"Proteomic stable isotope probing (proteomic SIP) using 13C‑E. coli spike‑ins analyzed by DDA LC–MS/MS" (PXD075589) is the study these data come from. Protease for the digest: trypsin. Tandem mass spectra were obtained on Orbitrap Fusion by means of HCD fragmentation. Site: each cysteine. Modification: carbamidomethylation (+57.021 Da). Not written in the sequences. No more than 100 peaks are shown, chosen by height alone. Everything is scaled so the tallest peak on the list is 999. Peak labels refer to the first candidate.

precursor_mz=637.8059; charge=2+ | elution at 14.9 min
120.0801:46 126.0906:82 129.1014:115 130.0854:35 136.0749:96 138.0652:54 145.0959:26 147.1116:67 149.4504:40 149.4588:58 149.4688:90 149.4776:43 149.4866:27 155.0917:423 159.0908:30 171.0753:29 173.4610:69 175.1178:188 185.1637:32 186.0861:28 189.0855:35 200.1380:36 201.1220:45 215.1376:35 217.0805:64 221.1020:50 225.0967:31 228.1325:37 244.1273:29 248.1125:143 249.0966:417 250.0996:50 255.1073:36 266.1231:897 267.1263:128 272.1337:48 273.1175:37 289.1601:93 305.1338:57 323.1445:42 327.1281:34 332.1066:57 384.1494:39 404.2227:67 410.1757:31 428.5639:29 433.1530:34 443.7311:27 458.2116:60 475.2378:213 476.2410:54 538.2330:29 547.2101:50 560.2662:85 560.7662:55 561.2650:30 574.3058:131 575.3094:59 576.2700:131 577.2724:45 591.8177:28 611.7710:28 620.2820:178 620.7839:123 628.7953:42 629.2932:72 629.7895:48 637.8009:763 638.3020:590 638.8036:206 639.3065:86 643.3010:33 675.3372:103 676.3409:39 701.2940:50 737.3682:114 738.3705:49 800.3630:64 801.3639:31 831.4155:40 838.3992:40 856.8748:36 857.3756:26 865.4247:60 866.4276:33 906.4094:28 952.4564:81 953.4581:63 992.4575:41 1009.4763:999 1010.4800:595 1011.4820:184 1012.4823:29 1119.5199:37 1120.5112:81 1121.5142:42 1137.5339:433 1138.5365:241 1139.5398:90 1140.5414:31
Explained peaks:
- 175.1178: y1
- 289.1601: y2
- 475.2378: y3
- 574.3058: y4
- 737.3682: y5
- 865.4247: y6
- 952.4564: y7
- 1009.4763: y8
- 1137.5339: y9
- 266.1231: b2
- 323.1445: b3
- 410.1757: b4
- 538.2330: b5
- 701.2940: b6
- 800.3630: b7
- 272.1337: y2-NH3
- 458.2116: y3-NH3
- 992.4575: y8-NH3
- 1119.5199: y9-H2O
- 1120.5112: y9-NH3
- 560.2662: y9-H2O^2+
- 248.1125: b2-H2O
- 249.0966: b2-NH3
- 305.1338: b3-H2O
- 628.7953: precursor-H2O^2+
- 629.2932: precursor-NH3^2+
- 637.8009: precursor^2+
- 186.0861: int. QG
- 255.1073: int. QGS-H2O
- 273.1175: int. QGS
- 577.2724: int. QYVW
- 136.0749: imm(Y)
- 159.0908: imm(W)
- 250.0996: b2-NH3 iso1
- 267.1263: b2 iso1
- 476.2410: y3 iso1
- 560.7662: y9-H2O^2+ iso1
- 561.2650: y9-H2O^2+ iso2
- 575.3094: y4 iso1
- 629.7895: precursor-NH3^2+ iso1
- 638.3020: precursor^2+ iso1
- 638.8036: precursor^2+ iso2
- 639.3065: precursor^2+ iso3
- 738.3705: y5 iso1
- 801.3639: b7 iso1
- 866.4276: y6 iso1
- 953.4581: y7 iso1
- 1010.4800: y8 iso1
- 1011.4820: y8 iso2
- 1012.4823: y8 iso3
- 1121.5142: y9-NH3 iso1
- 1138.5365: y9 iso1
- 1139.5398: y9 iso2
- 1140.5414: y9 iso3
Best match: HQGSQYVWNR, probability 99%
Theoretical neutral mass: 1273.5952 Da; Precursor error: +1.6 ppm; Explained intensity: 75%; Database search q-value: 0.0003; Neutral mass: 1273.597 Da; Order not shown by the fragments: none